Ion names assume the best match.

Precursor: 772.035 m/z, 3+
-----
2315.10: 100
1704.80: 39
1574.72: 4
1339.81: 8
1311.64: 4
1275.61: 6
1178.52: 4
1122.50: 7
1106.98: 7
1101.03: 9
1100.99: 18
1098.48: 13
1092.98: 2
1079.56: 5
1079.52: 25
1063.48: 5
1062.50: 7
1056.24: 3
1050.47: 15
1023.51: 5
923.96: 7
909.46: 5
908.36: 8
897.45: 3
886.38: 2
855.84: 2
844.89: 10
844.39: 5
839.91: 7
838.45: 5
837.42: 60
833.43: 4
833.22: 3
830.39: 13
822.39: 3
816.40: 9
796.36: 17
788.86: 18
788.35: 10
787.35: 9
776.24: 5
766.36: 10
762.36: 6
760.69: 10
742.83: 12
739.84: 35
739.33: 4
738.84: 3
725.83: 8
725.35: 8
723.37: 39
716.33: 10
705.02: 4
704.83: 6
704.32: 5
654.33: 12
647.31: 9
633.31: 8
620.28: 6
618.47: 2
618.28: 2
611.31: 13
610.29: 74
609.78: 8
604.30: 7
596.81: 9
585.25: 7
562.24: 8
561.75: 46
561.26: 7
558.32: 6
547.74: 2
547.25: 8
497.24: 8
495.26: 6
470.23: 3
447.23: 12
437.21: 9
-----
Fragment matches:
447.23 → y4
610.29 → y5
723.37 → y6
837.42 → y7
1079.52 → y10
596.81 → y11^2
654.33 → y12^2
1050.47 → y19^2
1100.99 → y20^2
822.39 → b7
1122.50 → b10
561.75 → b10^2
618.28 → b11^2
739.33 → b14^2
796.36 → b15^2
1704.80 → b16
1062.50 → y10-NH3
609.78 → b11-NH3^2
787.35 → b15-H2O^2
844.39 → b16-NH3^2
766.36 → prec-NH3^3
Suggested sequence: LTGSYYHNAN(+0.98)LGNANIYSANR (confidence 50%); else LTGSYYHN(+0.98)ANLGNANIYSANR (confidence 45%)
Protein match: Porin (SAMN05444388_101124, A0A1M5FVJ1) | Residues: 269-289 | Organism: Flavobacterium johnsoniae | Precursor neutral mass: 2313.083 Da

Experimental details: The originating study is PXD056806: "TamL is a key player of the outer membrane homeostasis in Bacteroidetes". The material is from Flavobacterium johnsoniae. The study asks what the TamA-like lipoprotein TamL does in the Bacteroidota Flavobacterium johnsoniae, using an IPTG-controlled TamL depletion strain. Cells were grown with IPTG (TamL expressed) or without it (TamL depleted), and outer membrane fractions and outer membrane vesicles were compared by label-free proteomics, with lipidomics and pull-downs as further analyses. Experimental condition: medium: CYE medium. The protein sample was treated with trypsin for digestion. The data come from timsTOF Pro.